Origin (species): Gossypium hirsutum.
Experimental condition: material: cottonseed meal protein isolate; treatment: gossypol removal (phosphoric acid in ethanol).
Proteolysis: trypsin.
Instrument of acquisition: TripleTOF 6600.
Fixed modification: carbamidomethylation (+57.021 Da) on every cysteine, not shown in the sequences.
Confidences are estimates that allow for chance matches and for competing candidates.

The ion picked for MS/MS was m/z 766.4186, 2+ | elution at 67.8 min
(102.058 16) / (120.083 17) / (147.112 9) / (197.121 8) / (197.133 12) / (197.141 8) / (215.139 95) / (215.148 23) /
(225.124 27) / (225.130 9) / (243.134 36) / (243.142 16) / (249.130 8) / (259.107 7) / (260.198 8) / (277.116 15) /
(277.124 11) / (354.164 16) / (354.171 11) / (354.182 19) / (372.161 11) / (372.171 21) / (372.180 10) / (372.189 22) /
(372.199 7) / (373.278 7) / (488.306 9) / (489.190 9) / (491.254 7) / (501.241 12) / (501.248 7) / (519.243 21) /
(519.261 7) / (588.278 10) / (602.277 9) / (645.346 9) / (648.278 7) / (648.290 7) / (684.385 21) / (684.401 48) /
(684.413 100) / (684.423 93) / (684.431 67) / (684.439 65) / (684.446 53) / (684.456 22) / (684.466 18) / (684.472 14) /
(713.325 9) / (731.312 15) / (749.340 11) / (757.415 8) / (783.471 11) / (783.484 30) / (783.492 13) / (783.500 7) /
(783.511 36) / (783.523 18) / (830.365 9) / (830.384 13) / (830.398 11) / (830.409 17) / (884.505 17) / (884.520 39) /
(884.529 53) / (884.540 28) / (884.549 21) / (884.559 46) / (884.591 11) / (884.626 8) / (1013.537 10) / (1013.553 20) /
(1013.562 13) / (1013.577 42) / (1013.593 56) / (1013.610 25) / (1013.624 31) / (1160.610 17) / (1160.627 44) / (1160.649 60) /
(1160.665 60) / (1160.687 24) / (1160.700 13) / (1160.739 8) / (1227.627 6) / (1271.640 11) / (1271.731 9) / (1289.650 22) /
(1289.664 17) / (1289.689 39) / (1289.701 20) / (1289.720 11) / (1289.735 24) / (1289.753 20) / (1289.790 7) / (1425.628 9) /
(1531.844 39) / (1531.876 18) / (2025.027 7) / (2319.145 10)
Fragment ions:
* 215.139 = a2+
* 684.431 = y6+
* 1160.649 = y10+
* 1013.593 = y9+
* 243.134 = b2+
* 225.124 = b2-H2O+
* 519.243 = b4+
* 884.549 = y8+
* 1289.701 = y11+
* 120.083 = imm(F)
* 354.164 = b3-H2O+
* 731.312 = b6-H2O+
* 501.241 = b4-H2O+
* 830.398 = b7-H2O+
* 749.340 = b6+
* 372.180 = b3+
* 147.112 = y1+
* 645.346 = y11++
* 488.306 = y4+
* 260.198 = y2+
* 757.415 = precursor-H2O++
* 648.290 = b5+
* 783.500 = y7+
* 373.278 = y3+
* 491.254 = a4+
Best candidate: EIEFETVPVDLLK
Certainty: 99%
Modified residues: none
Formula: C71H114N14O23
Mass error: +2.9 ppm
Share of listed intensity explained: 26%
Order taken from the database: E1-I2, P8-V9